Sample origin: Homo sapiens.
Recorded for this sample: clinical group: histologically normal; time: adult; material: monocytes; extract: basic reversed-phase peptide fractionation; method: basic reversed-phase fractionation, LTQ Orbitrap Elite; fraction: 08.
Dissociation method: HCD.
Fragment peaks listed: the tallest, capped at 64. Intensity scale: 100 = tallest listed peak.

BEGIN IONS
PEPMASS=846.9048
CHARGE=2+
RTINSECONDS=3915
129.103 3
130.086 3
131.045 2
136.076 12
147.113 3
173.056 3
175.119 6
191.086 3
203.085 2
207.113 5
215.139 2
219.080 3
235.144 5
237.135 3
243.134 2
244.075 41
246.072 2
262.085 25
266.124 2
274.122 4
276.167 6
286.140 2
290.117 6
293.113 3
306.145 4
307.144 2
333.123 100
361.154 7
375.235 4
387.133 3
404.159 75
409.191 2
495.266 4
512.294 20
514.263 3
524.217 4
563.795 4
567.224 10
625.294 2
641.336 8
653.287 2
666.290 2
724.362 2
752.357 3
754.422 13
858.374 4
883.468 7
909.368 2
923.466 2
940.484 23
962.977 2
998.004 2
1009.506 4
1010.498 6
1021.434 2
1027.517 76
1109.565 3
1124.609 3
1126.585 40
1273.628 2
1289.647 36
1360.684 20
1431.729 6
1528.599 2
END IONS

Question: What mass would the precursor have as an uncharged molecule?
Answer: Computed: 1691.795 Da. Method: (m/z − 1.00728) × 2.

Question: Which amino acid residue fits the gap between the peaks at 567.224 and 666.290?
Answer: For a gap of 99.066, the match is valine (V), with residue mass 99.068.

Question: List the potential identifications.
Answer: [Carbamyl]-SMAAYVSGELEHVTR (0.99)

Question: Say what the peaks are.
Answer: 333.12 [b3], 1027.52 [y9], 404.16 [b4], 244.08 [b2-H2O], 1126.59 [y10], 1289.65 [y11], 262.09 [b2], 940.48 [y8], 512.29 [y4], 1360.68 [y12], 754.42 [y6], 136.08 [immonium Y], 567.22 [b5], 641.34 [y5], 883.47 [y7], 175.12 [y1], 1010.50 [y9-NH3], 1431.73 [y13], 276.17 [y2], 563.80 [y10^2], 495.27 [y4-NH3], 375.24 [y3], 274.12 [MAA internal], 306.15 [AAY internal], 1009.51 [y9-H2O], 237.14 [HV internal], 1109.57 [y10-NH3], 514.26 [y9^2], 131.05 [b1], 666.29 [b6], 203.09 [MA internal], 923.47 [y8-NH3], 243.13 [EL internal], 215.14 [EL-CO internal]

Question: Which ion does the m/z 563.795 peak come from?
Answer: Ion: y10^2. m/z: 563.795. Corresponds to the last 10 residues (VSGELEHVTR), charge 2+.

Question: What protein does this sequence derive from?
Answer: ATP-dependent 6-phosphofructokinase, liver type (PFKL, P17858), residues 757 to 771.

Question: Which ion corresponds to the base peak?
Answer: The peak at m/z 333.123 is b3: the first 3 residues (SMA), charge 1+.